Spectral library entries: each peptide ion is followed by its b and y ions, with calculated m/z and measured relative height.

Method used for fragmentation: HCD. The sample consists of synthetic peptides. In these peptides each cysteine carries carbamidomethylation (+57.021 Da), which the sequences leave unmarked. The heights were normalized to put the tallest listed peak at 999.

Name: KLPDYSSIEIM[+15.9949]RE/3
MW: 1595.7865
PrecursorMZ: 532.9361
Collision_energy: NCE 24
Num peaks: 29
148.060 40 y1+
226.102 10 y3++
242.186 60 b2+
282.644 120 y4++
304.162 100 y2+
347.165 70 y5++
352.684 30 b6++
396.200 20 b7++
403.707 130 y6++
447.223 40 y7++
451.197 320 y3+
452.742 20 b8++
454.266 60 b4+
490.740 20 y8++
517.264 90 b9++
564.281 579 y4+
573.806 10 b10++
617.329 90 b5+
678.311 70 y11++
693.324 999 y5+
704.361 80 b6+
725.374 20 b12++
734.853 10 y12++
791.393 539 b7+
806.408 110 y6+
893.440 60 y7+
904.477 190 b8+
980.472 10 y8+
1033.520 110 b9+

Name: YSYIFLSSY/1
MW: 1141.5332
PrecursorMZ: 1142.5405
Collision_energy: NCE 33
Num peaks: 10
182.081 224 y1+
251.103 877 b2+
269.113 204 y2+
356.145 163 y3+
414.166 999 b3+
469.229 41 y4+
527.250 347 b4+
616.298 41 y5+
674.318 122 b5+
787.403 41 b6+

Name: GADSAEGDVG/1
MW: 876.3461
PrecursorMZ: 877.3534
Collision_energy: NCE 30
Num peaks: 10
129.066 170 b2+
175.108 260 y2+
244.093 549 b3+
331.125 639 b4+
402.162 999 b5+
476.199 210 y5+
531.205 859 b6+
588.226 220 b7+
703.253 859 b8+
802.321 390 b9+